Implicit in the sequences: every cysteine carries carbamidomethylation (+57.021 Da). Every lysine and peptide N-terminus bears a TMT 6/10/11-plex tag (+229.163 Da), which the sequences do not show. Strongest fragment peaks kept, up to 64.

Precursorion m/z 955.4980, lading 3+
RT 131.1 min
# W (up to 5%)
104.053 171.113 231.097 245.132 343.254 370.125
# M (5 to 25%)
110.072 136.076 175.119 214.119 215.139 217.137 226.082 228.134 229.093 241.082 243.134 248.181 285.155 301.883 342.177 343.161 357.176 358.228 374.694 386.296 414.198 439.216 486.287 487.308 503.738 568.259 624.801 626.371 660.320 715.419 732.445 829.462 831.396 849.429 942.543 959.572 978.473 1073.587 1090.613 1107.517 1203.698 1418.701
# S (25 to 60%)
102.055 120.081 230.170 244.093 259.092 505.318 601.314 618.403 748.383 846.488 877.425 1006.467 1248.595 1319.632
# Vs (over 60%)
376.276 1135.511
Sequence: QQDFEEELAVNEIMLNNLEK
Estimated confidence: 0.99
Other possibilities: n/a
Calculated monoisotopic mass: 2863.4679 Da; Share of listed intensity explained: 85%; Source protein: Spectrin alpha chain, erythrocytic 1 (Spta1, P08032); Residues: 621-640; Protein's organism: Mus musculus; Stretches of unproven order: N11-E12
Explained peaks:
y1 376.276
y2 505.318
y3 618.403
y4 732.445
y5 846.488
y6 959.572
y7 1090.613
y8 1203.698
b1 358.228
b2 486.287
b3 601.314
b4 748.383
b5 877.425
b6 1006.467
b7 1135.511
b8 1248.595
b9 1319.632
b10 1418.701
y2-H2O 487.308
y4-NH3 715.419
y5-NH3 829.462
y6-NH3 942.543
y7-NH3 1073.587
a5 849.429
a6 978.473
a7 1107.517
int. AV 171.113
int. VN 214.119
int. EL-CO 215.139
int. IM-CO 217.137
int. LN 228.134
int. NN 229.093
int. EE-CO 231.097
int. EE-H2O 241.082
int. EL 243.134
int. QD 244.093
int. IM 245.132
int. EE 259.092
int. AVN 285.155
int. LNN 342.177
int. VNE 343.161
int. NEI 357.176
int. AVNE 414.198
immonium E 102.055
immonium M 104.053
immonium F 120.081
tag ion 230.170

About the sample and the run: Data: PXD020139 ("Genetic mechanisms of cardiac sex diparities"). In terms of species, the sample is from Mus musculus. The peptides come from proteins digested with trypsin. Instrument and fragmentation method: Q Exactive HF, HCD.